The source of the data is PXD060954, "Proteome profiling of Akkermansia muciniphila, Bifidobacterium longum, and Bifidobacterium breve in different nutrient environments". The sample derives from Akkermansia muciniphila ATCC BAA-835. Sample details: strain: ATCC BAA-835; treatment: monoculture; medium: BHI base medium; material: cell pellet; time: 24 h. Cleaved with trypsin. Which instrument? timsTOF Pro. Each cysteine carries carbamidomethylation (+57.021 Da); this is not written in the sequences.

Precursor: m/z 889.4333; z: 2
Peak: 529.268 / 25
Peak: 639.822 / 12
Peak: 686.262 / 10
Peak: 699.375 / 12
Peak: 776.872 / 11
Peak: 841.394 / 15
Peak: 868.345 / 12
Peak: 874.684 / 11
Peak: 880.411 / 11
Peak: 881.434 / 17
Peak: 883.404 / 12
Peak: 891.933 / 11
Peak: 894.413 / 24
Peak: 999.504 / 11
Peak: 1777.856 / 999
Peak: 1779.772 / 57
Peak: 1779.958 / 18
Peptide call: LQEEAHANWGIPAGER (probable, 90%)
Modifications: none
Theoretical neutral mass: 1776.8543 Da
Error: -1.3 ppm
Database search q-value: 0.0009
Taxon: Akkermansia muciniphila
Ions assigned: 529.268 [y5]; 699.375 [y7]; 999.504 [y9]; 639.822 [y12^2+]; 1777.856 [parent]